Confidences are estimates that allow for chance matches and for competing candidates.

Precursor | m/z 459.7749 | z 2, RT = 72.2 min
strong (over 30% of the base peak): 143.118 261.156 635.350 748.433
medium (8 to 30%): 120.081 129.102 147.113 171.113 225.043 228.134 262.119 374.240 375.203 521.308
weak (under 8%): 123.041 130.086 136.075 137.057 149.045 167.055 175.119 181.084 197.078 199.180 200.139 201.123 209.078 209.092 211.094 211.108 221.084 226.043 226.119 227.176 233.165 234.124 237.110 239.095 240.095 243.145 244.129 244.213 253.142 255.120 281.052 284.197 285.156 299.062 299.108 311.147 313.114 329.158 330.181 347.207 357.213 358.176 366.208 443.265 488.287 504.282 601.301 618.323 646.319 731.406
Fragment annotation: 147.113 y1; 261.156 y2; 374.240 y3; 521.308 y4; 635.350 y5; 748.433 y6; 171.113 b2; 284.197 b3; 129.102 y1-18; 130.086 y1-17; 243.145 y2-18; 244.129 y2-17; 357.213 y3-17; 504.282 y4-17; 618.323 y5-17; 731.406 y6-17; 366.208 y6-17^2; 143.118 a2; 199.180 int(LL-28); 200.139 int(LN-28); 227.176 int(LL); 228.134 int(LN); 234.124 int(NF-28); 262.119 int(NF); 375.203 int(LNF); 488.287 int(LLNF); 120.081 imm(F)
Best match: GLLNFLNK (confidence 99%)
PTMs: none | Precursor error: +2.0 ppm | Backbone bonds with an ion: 6 of 7 | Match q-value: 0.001 | Protein: Serine/threonine-protein phosphatase (EHI_136190, C4M299) | Protein positions: 311-318 | Organism: Entamoeba histolytica | Measured neutral mass: 917.535 Da | Order not shown by the fragments: G1-L2

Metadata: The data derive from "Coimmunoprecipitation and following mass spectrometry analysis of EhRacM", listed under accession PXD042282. Taxon: Entamoeba histolytica HM-1:IMSS. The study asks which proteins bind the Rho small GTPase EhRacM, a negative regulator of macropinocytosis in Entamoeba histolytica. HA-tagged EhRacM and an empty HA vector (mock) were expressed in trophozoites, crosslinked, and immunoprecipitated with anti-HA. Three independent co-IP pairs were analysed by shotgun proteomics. Sample conditions: strain: HM-1:IMSS; material: trophozoites; genotype: HA-EhRacM overexpression; treatment: DSP crosslinking; medium: BIS medium; extract: anti-HA co-immunoprecipitation eluate. Peptides were generated by digestion with trypsin. Spectrometer: Orbitrap Fusion Lumos.